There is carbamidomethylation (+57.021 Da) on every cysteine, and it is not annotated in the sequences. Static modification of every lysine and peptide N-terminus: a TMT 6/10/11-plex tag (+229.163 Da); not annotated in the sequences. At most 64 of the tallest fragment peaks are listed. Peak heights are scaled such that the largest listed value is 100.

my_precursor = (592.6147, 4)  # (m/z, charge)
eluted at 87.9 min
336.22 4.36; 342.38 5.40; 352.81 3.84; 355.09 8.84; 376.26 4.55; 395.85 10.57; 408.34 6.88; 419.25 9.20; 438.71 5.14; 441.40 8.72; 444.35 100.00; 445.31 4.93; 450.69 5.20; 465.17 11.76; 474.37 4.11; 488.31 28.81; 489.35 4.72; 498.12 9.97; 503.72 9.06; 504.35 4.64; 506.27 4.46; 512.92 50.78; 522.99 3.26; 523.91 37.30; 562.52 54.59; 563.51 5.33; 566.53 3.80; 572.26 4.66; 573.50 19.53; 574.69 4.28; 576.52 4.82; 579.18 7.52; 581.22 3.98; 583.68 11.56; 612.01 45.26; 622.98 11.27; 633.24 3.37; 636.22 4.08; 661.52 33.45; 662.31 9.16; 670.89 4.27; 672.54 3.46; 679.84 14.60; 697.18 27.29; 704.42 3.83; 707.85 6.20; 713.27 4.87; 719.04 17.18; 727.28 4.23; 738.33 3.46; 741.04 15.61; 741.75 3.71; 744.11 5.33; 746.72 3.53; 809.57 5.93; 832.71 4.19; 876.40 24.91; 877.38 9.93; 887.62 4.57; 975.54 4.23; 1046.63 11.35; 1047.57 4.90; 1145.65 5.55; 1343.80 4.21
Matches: {"TPYLGDVAVVVHPGKK": "99%"}
Mods: only the fixed ones | Molecular formula: C102[13C]12H186N23[15N]3O27 | Precursor error: +0.1 ppm | Matched intensity: 74% | From protein: Dihydropyrimidinase-related protein 5 (DPYSL5, Q9BPU6) | Location: 490-505
Peak labels: 376.26 y(1) | 395.85 y(3)++ | 441.40 y(8)+++ | 444.35 y(4)++ | 465.17 y(9)+++ | 488.31 b(7)++ | 498.12 y(10)+++ | 512.92 y(5)++ | 523.91 b(8)++ | 562.52 y(6)++ | 573.50 b(9)++ | 612.01 y(7)++ | 622.98 b(10)++ | 661.52 y(8)++ | 672.54 b(11)++ | 679.84 y(15)+++ | 697.18 y(9)++ | 704.42 b(4) | 741.04 b(12)++ | 746.72 y(10)++ | 832.71 y(12)++ | 876.40 b(6) | 877.38 b(6) M+1 | 887.62 y(4) | 975.54 b(7) | 1046.63 b(8) | 1047.57 b(8) M+1 | 1145.65 b(9) | 1343.80 b(11)

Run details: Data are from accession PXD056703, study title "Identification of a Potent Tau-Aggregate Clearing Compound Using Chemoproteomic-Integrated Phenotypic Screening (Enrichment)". The material is from Homo sapiens. Experimental condition: strain: SH-SY5Y; material: cell lysate; extract: streptavidin enrichment of probe-labelled proteins. Digestion enzyme: trypsin. Recorded with CID fragmentation (instrument: Orbitrap Fusion Lumos). Fragment masses are of low resolution, good to about 0.5 m/z.